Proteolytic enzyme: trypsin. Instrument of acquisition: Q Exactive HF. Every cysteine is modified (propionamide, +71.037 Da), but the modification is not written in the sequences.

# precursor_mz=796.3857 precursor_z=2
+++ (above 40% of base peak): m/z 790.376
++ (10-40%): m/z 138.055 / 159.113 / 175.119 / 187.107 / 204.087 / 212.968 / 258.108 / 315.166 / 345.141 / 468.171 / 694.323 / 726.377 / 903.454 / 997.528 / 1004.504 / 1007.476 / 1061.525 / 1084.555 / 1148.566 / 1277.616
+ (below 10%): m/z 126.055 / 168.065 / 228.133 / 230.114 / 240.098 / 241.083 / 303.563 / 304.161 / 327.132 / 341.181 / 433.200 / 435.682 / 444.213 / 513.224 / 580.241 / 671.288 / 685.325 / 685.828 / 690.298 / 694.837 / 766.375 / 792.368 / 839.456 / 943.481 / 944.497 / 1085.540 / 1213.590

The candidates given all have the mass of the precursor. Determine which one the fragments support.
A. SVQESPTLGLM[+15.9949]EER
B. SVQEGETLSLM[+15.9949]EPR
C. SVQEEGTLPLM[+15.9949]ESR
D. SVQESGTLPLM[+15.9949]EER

SVQESGTLPLM[+15.9949]EER, choice D. Compare the matched b and y ions: 10 for A, 6 for B, 6 for C and 13 for D.

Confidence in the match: high, 99%
Fragment ions:
159.11: a2
175.12: y1
187.11: b2
228.13: VQ internal
230.11: QE-CO internal
240.10: QE-H2O internal
258.11: QE internal
304.16: y2
315.17: b3
327.13: QES-H2O internal
345.14: QES internal
433.20: y3
444.21: b4
513.22: b5-H2O
580.24: y4
671.29: b7-H2O
694.32: y12-H2O²⁺
726.38: y6-CH4SO
790.38: y6
839.46: y7-CH4SO
903.45: y7
997.53: y9-CH4SO
1004.50: y8
1061.53: y9
1084.56: y10-CH4SO
1148.57: y10
1277.62: y11